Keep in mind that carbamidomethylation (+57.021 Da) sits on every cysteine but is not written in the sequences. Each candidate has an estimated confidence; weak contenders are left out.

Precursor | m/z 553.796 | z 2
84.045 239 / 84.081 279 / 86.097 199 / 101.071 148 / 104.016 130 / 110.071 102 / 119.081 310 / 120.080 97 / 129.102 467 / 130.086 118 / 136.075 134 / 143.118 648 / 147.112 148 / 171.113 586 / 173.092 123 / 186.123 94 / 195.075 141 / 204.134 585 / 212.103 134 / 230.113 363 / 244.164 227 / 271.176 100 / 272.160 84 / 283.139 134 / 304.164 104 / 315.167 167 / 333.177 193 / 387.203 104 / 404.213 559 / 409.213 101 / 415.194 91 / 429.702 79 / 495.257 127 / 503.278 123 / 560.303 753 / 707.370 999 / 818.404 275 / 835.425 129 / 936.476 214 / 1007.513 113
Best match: VATQFGVAEGK
Reliability: 0.99
PTMs: none
Monoisotopic mass: 1105.5768 Da
Cleavages seen: 10 of 10
Neutral mass: 1105.577 Da
Order not shown by the fragments: none
Peak identities:
84.045 239 "imm E-H2O" / 84.081 279 "imm K-NH3" / 86.097 199 "?" / 101.071 148 "imm Q" / 104.016 130 "?" / 110.071 102 "?" / 119.081 310 "?" / 120.080 97 "imm F" / 129.102 467 "y1-H2O" / 130.086 118 "y1-NH3" / 136.075 134 "?" / 143.118 648 "a2" / 147.112 148 "y1" / 171.113 586 "b2" / 173.092 123 "int(AT)" / 186.123 94 "y2-H2O" / 195.075 141 "?" / 204.134 585 "y2" / 212.103 134 "int(TQ-H2O)" / 230.113 363 "int(TQ)" / 244.164 227 "a3" / 271.176 100 "?" / 272.160 84 "b3" / 283.139 134 "?" / 304.164 104 "int(FGV)" / 315.167 167 "y3-H2O" / 333.177 193 "y3" / 387.203 104 "?" / 404.213 559 "y4" / 409.213 101 "y8-H2O^2" / 415.194 91 "?" / 429.702 79 "?" / 495.257 127 "y10-H2O^2" / 503.278 123 "y5" / 560.303 753 "y6" / 707.370 999 "y7" / 818.404 275 "y8-NH3" / 835.425 129 "y8" / 936.476 214 "y9" / 1007.513 113 "y10"

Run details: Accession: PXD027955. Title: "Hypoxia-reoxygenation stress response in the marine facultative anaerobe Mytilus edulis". Sample origin: Mytilus edulis. Sample conditions: material: digestive gland mitochondria; extract: phosphoprotein enrichment; treatment: normoxic control. Digest: trypsin. MS used: Q Exactive.